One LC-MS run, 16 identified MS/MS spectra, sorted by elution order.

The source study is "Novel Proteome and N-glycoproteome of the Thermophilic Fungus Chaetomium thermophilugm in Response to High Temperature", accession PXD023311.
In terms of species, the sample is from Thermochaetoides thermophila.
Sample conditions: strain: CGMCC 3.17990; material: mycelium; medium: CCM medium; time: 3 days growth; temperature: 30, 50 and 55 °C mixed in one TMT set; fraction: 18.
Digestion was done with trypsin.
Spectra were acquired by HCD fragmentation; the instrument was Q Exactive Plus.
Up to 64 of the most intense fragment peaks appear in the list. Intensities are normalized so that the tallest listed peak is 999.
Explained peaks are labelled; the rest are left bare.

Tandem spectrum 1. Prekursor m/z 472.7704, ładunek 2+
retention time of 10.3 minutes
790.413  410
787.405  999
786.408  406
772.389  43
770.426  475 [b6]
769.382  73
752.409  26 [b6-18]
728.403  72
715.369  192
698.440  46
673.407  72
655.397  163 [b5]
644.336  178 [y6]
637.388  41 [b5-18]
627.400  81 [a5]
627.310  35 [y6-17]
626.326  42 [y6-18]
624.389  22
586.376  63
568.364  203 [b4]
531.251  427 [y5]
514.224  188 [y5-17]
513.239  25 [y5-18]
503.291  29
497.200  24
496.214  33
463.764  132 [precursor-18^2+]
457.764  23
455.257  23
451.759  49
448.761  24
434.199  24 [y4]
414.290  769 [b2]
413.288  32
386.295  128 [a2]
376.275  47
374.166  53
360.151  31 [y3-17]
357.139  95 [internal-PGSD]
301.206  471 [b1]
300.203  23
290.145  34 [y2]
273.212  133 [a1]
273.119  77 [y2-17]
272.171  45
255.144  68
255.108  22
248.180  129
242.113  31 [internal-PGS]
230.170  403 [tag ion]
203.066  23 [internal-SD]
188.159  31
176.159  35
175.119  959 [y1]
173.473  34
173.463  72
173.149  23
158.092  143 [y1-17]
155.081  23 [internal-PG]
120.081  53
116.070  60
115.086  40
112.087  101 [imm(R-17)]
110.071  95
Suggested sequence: (tmt)-ALPGSDR
Match confidence: 99%
Other contenders: nothing close
Monoisotopic mass: 943.5290 Da
Cleavages seen: 6 of 6
Protein: non-specific serine/threonine protein kinase (CTHT_0007940, G0RZX2)
Location: 361-367
Taxon: Chaetomium thermophilum
Order not shown by the fragments: none

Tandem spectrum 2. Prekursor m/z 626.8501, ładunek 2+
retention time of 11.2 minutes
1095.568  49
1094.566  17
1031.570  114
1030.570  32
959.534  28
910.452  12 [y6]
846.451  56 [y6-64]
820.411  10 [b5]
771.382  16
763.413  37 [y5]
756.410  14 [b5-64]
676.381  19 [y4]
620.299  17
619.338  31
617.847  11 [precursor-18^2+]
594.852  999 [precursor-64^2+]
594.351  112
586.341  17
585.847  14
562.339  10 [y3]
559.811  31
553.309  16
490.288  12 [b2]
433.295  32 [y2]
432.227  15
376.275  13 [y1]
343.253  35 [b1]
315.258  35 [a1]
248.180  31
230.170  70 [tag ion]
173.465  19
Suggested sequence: (tmt)-LM(ox)SNEGK(tmt)
Match confidence: 90%
Other contenders: nothing close
Monoisotopic mass: 1251.6899 Da
Cleavages seen: 6 of 6
Protein: Mitochondrial carrier protein (CTHT_0007260, G0RYM9)
Location: 44-50
Taxon: Chaetomium thermophilum
Order not shown by the fragments: none

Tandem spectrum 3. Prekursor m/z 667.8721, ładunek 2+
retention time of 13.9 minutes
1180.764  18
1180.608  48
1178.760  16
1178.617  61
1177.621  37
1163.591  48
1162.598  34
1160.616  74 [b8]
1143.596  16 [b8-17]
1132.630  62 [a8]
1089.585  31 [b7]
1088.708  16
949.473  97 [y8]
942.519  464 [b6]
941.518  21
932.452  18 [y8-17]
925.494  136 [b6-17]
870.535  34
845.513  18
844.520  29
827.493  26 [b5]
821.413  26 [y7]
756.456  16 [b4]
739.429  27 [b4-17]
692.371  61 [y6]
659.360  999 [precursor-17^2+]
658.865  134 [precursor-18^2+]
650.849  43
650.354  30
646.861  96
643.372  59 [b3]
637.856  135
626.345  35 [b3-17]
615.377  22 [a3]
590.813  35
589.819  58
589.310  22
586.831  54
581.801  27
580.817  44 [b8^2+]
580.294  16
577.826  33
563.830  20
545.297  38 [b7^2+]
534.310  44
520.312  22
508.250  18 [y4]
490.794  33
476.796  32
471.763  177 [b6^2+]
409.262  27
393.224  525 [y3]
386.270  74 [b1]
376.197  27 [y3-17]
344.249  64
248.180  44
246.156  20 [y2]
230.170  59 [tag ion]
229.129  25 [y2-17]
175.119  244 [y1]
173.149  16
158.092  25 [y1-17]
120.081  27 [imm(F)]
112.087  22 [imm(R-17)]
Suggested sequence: (tmt)-RQEIADFAR
Match confidence: 99%
Other contenders: nothing close
Monoisotopic mass: 1333.7305 Da
Cleavages seen: 8 of 8
Protein: Aconitate hydratase, mitochondrial (CTHT_0048840, G0SB45)
Location: 296-304
Taxon: Chaetomium thermophilum
Order not shown by the fragments: none

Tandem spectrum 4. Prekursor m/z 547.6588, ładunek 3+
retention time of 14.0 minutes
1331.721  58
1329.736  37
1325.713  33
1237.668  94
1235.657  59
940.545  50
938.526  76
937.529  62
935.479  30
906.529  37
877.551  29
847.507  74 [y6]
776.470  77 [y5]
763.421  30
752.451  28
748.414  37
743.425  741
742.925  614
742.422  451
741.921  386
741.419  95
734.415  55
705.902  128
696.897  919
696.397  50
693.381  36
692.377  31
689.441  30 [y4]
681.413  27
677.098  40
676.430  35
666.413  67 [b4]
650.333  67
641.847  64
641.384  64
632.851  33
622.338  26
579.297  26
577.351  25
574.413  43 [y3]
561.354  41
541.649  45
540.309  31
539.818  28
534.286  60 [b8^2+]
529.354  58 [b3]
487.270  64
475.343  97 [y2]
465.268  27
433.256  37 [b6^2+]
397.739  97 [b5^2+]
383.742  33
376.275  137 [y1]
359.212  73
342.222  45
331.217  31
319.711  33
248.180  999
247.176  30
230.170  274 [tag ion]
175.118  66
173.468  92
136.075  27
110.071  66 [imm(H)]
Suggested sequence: (tmt)-VLSHQASDVVK(tmt)
Match confidence: 90%
Other contenders: nothing close
Monoisotopic mass: 1639.9663 Da
Cleavages seen: 8 of 10
Protein: Adenylosuccinate lyase (CTHT_0024020, G0S543)
Location: 401-411
Taxon: Chaetomium thermophilum
Order not shown by the fragments: V1-S3

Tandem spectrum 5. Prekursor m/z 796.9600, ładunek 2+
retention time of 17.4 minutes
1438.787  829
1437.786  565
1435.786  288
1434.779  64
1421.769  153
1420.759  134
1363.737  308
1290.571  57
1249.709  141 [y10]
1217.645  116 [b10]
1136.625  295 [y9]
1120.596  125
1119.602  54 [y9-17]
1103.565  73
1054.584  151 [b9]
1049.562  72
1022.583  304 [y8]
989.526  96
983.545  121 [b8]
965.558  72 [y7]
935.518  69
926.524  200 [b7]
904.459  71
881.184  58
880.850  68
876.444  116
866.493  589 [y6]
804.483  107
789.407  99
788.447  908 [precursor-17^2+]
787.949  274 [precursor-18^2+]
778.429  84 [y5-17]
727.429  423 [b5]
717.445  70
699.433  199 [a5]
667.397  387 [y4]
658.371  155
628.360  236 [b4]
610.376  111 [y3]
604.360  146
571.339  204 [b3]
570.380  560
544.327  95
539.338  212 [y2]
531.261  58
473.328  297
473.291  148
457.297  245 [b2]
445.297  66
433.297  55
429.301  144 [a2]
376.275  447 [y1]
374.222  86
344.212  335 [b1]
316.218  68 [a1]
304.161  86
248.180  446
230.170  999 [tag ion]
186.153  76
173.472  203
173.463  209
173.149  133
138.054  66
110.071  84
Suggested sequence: (tmt)-NLNGVAQGAYK(tmt)
Match confidence: 99%
Other contenders: nothing close
Monoisotopic mass: 1591.9088 Da
Cleavages seen: 9 of 10
Protein: amidase (CTHT_0059210, G0SD75)
Location: 500-510
Taxon: Chaetomium thermophilum
Order not shown by the fragments: A6-Q7

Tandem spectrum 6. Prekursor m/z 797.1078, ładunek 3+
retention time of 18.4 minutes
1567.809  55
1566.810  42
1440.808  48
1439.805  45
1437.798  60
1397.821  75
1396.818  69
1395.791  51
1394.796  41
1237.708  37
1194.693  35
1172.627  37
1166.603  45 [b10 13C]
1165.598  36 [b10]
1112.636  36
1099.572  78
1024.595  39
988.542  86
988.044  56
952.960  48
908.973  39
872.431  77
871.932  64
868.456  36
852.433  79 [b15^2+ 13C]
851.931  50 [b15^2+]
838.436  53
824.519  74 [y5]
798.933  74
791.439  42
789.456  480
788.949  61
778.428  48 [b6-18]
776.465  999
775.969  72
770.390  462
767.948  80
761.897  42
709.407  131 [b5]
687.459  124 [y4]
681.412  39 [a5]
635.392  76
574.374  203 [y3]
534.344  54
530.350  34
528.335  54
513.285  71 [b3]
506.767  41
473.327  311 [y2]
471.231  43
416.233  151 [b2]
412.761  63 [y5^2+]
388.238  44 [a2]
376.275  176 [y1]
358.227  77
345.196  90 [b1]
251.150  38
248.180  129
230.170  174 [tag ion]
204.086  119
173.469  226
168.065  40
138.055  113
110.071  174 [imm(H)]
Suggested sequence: (tmt)-DAPPVSPTGNIDTAHLTPK(tmt)
Match confidence: 99%
Other contenders: nothing close
Monoisotopic mass: 2388.3055 Da
Cleavages seen: 10 of 18
Protein: Glc8 protein (CTHT_0050510, G0SD23)
Location: 31-49
Taxon: Chaetomium thermophilum
Order not shown by the fragments: P4-V5, S6-N10, I11-A14

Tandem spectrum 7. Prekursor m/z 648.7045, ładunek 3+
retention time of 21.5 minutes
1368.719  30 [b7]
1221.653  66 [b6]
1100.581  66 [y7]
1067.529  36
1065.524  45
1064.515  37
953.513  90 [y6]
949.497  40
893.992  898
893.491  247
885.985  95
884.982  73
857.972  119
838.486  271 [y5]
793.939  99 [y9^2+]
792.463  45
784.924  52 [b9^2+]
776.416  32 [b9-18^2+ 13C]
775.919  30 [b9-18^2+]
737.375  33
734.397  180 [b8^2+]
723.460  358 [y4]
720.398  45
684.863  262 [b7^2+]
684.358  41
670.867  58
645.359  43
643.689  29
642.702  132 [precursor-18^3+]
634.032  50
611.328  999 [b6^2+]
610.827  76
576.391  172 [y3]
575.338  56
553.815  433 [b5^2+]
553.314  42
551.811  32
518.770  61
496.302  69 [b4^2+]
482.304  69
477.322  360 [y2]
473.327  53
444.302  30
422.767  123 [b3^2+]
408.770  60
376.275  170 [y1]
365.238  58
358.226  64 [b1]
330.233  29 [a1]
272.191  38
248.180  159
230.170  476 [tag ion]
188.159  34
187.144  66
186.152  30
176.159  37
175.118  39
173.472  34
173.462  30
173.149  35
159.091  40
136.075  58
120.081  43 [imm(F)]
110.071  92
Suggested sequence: (tmt)-QK(tmt)EFDDFVTK(tmt)
Match confidence: 99%
Other contenders: nothing close
Monoisotopic mass: 1943.0973 Da
Cleavages seen: 8 of 9
Protein: Cytochrome b mRNA-processing protein 4 (CTHT_0014400, G0S1Q1)
Location: 59-68
Taxon: Chaetomium thermophilum
Order not shown by the fragments: K2-E3

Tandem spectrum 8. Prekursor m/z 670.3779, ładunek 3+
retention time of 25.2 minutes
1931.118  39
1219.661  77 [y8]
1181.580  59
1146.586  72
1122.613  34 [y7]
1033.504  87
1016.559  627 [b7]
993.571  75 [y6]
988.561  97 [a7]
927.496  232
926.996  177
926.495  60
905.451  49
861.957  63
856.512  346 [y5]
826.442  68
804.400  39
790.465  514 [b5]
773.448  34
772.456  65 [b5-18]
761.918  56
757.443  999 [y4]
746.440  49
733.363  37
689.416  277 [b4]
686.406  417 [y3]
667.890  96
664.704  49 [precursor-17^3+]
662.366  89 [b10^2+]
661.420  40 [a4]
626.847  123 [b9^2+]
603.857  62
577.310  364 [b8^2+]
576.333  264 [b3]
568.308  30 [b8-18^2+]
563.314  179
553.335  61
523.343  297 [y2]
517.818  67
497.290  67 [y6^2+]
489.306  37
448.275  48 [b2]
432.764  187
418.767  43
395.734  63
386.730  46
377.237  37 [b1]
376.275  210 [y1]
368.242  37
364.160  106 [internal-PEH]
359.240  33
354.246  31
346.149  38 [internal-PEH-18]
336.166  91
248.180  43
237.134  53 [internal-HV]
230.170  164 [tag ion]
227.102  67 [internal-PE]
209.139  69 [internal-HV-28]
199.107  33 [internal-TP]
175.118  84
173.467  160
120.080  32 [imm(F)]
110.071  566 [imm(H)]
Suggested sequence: (tmt)-FAQITPEHVAYFK(tmt)
Match confidence: 99%
Other contenders: nothing close
Monoisotopic mass: 2008.1188 Da
Cleavages seen: 12 of 12
Protein: D-2-hydroxyglutarate dehydrogenase, mitochondrial (CTHT_0069840, G0SHF5)
Location: 76-88
Taxon: Chaetomium thermophilum
Order not shown by the fragments: none

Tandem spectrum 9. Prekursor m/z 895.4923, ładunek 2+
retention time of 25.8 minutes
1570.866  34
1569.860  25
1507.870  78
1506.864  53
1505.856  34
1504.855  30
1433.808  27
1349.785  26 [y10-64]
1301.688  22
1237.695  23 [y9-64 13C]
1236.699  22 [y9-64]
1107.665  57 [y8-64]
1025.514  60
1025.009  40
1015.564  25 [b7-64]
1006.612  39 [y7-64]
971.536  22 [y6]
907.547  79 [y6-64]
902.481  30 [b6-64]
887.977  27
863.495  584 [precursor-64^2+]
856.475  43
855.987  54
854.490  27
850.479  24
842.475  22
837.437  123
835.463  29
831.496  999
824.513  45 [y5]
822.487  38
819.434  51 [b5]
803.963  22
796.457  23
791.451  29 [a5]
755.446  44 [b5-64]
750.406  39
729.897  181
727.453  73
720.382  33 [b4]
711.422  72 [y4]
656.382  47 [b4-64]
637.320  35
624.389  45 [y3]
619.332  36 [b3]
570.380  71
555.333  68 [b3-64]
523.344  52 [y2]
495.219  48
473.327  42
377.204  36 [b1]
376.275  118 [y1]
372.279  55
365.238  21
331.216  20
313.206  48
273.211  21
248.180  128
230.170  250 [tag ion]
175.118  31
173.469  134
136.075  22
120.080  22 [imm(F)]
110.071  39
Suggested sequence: (tmt)-M(ox)IETVM(ox)LSTFK(tmt)
Match confidence: 90%
Other contenders: nothing close
Monoisotopic mass: 1788.9771 Da
Cleavages seen: 9 of 10
Protein: GrpE protein homolog (CTHT_0016060, G0S257)
Location: 191-201
Taxon: Chaetomium thermophilum
Order not shown by the fragments: I2-E3

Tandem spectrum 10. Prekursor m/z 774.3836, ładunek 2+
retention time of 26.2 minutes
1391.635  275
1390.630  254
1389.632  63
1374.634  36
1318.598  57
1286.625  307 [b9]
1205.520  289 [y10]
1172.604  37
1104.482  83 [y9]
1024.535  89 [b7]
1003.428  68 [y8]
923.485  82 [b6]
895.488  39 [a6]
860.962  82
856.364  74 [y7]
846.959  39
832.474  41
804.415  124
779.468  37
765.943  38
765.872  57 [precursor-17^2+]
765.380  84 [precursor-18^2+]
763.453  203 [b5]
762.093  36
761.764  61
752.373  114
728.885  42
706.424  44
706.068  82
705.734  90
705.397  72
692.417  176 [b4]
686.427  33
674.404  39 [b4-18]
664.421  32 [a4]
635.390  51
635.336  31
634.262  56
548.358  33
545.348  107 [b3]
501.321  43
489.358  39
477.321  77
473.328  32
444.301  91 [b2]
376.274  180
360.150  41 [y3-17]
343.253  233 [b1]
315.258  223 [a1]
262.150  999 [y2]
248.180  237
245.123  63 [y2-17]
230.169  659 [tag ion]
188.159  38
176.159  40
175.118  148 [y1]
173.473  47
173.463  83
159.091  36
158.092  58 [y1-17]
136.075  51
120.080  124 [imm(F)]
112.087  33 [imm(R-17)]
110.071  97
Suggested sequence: (tmt)-ITTFAC(cam)TFDSR
Match confidence: 90%
Other contenders: nothing close
Monoisotopic mass: 1546.7653 Da
Cleavages seen: 9 of 10
Protein: COP9 signalosome complex subunit 3 N-terminal helical repeats domain-containing protein (CTHT_0051750, G0SDH0)
Location: 85-95
Taxon: Chaetomium thermophilum
Order not shown by the fragments: F8-D9

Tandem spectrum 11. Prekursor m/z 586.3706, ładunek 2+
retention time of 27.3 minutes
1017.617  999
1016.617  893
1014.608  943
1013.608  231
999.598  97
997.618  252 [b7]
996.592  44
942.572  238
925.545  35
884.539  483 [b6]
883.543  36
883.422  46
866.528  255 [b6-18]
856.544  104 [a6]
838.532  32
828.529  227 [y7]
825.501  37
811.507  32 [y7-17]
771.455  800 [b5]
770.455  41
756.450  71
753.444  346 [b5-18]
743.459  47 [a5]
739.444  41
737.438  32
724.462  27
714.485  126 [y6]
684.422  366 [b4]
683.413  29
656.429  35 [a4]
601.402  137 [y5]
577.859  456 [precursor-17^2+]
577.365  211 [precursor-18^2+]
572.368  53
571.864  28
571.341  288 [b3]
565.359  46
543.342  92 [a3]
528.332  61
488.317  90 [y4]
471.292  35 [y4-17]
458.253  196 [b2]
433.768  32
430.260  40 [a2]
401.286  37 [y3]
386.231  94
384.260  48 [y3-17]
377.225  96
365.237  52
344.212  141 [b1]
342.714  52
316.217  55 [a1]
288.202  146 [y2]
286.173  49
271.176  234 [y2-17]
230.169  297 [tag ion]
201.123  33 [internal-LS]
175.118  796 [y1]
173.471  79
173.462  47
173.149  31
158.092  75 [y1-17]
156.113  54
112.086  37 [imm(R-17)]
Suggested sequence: (tmt)-NNLLSIIR
Match confidence: 99%
Other contenders: nothing close
Monoisotopic mass: 1170.7287 Da
Cleavages seen: 7 of 7
Protein: Serine/threonine-protein phosphatase (CTHT_0067500, G0SGT5)
Location: 313-320
Taxon: Chaetomium thermophilum
Order not shown by the fragments: none

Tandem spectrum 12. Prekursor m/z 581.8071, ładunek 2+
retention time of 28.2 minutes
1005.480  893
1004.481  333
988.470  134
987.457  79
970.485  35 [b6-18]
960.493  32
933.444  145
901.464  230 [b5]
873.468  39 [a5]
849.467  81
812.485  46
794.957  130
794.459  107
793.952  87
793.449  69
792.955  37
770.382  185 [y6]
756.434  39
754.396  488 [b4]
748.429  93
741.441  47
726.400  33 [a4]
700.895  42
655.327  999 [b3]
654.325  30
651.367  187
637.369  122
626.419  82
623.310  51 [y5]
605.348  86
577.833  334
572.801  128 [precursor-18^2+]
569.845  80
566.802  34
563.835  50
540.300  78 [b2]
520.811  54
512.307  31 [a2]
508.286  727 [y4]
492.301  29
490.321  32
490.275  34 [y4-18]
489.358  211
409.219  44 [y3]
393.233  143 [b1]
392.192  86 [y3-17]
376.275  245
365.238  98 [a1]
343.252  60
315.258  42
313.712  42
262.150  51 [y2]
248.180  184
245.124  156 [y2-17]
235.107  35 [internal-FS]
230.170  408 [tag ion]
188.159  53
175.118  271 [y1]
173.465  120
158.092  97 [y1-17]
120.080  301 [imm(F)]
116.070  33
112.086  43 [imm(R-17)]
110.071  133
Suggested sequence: (tmt)-YFDVFSR
Match confidence: 99%
Other contenders: nothing close
Monoisotopic mass: 1161.6021 Da
Cleavages seen: 6 of 6
Protein: Gylcosyl hydrolase 115 C-terminal domain-containing protein (CTHT_0018210, G0S2R7)
Location: 754-760
Taxon: Chaetomium thermophilum
Order not shown by the fragments: none

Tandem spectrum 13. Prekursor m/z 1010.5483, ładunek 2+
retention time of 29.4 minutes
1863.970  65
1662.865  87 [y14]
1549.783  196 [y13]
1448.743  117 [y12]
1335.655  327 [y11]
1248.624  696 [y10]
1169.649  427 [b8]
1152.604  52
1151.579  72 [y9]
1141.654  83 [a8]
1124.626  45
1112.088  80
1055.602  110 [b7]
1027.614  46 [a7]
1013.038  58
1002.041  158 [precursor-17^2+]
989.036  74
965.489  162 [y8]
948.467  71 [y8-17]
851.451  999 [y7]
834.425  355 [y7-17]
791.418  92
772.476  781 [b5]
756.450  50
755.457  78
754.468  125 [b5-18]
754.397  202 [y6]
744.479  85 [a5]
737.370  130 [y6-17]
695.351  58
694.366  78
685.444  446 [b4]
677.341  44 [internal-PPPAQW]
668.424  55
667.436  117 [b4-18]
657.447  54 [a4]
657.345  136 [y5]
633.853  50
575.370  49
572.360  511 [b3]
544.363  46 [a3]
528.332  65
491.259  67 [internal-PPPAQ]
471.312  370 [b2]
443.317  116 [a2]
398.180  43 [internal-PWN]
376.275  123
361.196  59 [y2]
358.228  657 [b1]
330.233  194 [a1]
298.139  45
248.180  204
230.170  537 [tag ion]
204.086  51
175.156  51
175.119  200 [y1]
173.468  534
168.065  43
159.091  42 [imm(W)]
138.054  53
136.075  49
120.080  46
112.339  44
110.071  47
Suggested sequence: (tmt)-QITLSPWNPPPAQWR
Match confidence: 99%
Other contenders: nothing close
Monoisotopic mass: 2019.0893 Da
Cleavages seen: 12 of 14
Protein: Clustered mitochondria protein homolog (CLU1, G0S6Y4)
Location: 193-207
Taxon: Chaetomium thermophilum
Order not shown by the fragments: P11-Q13

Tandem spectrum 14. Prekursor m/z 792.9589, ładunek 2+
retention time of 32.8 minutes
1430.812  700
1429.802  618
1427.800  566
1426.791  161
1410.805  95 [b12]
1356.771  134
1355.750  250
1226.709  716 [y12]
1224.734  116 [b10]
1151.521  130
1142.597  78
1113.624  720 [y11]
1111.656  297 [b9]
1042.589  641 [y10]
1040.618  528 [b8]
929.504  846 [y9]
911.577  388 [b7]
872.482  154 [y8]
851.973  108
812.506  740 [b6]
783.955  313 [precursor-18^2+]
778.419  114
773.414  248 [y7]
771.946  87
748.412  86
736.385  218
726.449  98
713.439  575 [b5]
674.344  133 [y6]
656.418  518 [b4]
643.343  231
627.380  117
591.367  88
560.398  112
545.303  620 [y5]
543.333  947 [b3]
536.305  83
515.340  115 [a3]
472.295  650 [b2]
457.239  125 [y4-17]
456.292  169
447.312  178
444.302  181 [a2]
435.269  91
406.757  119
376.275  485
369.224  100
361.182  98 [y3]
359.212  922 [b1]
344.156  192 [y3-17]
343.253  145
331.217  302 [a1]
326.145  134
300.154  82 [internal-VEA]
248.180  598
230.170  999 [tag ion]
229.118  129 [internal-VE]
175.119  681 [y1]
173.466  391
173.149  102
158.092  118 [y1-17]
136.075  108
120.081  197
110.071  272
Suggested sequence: (tmt)-ELALGVVEALGER
Match confidence: 99%
Other contenders: nothing close
Monoisotopic mass: 1583.9086 Da
Cleavages seen: 11 of 12
Protein: Glutamyl-tRNA synthetase-like protein (CTHT_0065880, G0SGD0)
Location: 205-217
Taxon: Chaetomium thermophilum
Order not shown by the fragments: G11-E12

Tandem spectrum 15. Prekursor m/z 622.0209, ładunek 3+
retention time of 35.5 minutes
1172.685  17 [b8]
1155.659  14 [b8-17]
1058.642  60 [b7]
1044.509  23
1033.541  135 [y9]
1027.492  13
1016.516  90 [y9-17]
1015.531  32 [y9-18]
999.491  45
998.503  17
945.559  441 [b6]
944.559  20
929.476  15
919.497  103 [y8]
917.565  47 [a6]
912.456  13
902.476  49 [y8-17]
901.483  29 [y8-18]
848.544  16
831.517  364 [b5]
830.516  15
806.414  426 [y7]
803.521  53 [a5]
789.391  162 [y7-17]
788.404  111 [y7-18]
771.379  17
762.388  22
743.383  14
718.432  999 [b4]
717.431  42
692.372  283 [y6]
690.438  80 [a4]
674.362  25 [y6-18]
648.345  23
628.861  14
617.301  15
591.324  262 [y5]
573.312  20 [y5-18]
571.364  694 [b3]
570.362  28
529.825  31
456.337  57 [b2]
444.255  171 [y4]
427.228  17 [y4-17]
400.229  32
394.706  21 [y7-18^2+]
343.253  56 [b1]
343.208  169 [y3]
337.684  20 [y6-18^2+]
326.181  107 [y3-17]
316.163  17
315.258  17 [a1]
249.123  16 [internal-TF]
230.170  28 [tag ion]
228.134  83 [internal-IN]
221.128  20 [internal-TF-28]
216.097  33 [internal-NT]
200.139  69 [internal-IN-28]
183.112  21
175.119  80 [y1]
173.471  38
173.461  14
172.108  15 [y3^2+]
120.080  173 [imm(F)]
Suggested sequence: (tmt)-LLDFINLNTFTPAR
Match confidence: 99%
Other contenders: nothing close
Monoisotopic mass: 1863.0457 Da
Cleavages seen: 12 of 13
Protein: L-ornithine N(5)-monooxygenase [NAD(P)H] (CTHT_0021170, G0S8B7)
Location: 142-155
Taxon: Chaetomium thermophilum
Order not shown by the fragments: P12-A13

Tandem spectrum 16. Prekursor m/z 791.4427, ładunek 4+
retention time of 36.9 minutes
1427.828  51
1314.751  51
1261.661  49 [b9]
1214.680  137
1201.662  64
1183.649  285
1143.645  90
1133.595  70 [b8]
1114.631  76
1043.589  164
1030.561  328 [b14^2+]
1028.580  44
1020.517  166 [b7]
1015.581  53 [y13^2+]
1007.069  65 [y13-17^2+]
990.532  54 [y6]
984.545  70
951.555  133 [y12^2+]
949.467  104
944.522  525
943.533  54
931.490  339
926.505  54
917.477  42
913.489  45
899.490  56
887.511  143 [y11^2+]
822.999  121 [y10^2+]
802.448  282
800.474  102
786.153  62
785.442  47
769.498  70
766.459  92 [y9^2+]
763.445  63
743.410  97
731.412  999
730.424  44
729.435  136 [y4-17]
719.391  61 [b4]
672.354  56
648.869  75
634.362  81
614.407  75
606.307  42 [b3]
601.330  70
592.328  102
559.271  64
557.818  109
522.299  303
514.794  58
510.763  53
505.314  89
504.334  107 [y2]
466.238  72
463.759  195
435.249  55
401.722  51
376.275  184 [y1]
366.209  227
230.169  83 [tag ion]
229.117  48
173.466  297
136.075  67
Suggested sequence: (tmt)-FNDLTEALQQEIAK(tmt)IDEEIQK(tmt)
Match confidence: 99%
Other contenders: nothing close
Monoisotopic mass: 3161.7428 Da
Cleavages seen: 12 of 20
Protein: Nucleoporin NUP49 (NUP49, G0S4X2)
Location: 241-261
Taxon: Chaetomium thermophilum
Order not shown by the fragments: F1-D3, T5-A7, A13-K14, D16-I19